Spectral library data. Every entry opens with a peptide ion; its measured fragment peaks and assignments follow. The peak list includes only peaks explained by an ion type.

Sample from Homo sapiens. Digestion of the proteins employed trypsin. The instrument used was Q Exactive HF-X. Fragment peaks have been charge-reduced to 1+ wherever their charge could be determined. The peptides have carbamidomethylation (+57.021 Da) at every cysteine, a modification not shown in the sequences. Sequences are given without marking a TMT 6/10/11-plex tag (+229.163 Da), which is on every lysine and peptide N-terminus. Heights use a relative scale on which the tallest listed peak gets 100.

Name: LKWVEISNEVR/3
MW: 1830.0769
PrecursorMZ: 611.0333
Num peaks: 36
102.055 9 E immonium
112.087 6 R-NH3 immonium
158.093 16 y1-NH3
159.092 7 W immonium
175.119 71 y1
201.124 4 int IS
202.083 5 int SN
230.171 100 intact tag
257.161 11 y2-NH3
274.188 77 y2
315.260 16 a1
331.126 8 int SNE
343.255 20 b1
604.306 13 y5
672.519 18 a2
700.514 32 b2
717.391 19 y6
846.434 22 y7
858.599 37 a3
886.593 33 b3
945.503 16 y8
957.667 23 a4
985.662 32 b4
1086.710 16 a5
1114.705 85 b5
1131.583 18 y9
1199.794 6 a6
1227.789 22 b6
1296.811 12 b7-H2O
1314.823 21 b7
1410.853 10 b8-H2O
1428.864 26 b8
1488.841 16 y10
1529.912 5 a9
1557.909 15 b9
1831.089 70 parent
Probability correct: 0.99